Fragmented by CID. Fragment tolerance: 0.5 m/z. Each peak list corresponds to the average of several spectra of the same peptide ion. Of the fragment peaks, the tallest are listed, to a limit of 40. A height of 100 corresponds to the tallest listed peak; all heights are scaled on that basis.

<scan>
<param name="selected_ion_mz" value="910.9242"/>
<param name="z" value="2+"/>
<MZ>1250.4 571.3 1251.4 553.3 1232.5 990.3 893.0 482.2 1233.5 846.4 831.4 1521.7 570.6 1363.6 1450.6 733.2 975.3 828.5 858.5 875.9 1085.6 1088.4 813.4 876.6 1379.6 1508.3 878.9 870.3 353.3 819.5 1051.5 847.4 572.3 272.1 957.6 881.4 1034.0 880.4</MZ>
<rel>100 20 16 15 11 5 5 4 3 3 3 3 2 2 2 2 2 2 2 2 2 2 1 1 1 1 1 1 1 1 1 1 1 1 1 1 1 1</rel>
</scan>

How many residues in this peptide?
Length: 16 residues.

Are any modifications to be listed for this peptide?
Yes, record oxidation on M15.

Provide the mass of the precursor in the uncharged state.
1819.834 Da; that is (m/z − 1.00728) times 2.

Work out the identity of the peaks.
y_5: 733.2
y_6: 846.4
y_8: 990.3
y_10: 1250.4
y_11: 1363.6
y_12: 1450.6
y_13: 1521.7
b_6: 571.3
b_8: 831.4
b_10: 975.3
b_13: 1379.6
y_10-H2O: 1232.5
b_6-H2O: 553.3
b_6 M+1: 572.3
y_6 M+1: 847.4
y_10 M+1: 1251.4

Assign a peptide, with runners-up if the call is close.
VAEASIPYGSLYQEM(ox)F (confident)

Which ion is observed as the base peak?
m/z 1250.4, ion y_10, the last 10 residues (PYGSLYQEMF), charge 1+.

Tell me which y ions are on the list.
y5, y6, y8, y10, y11, y12 and y13.

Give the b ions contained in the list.
b6, b8, b10 and b13.

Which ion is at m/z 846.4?
Identity of m/z 846.4: y_6 - the last 6 residues (LYQEMF), charge 1+.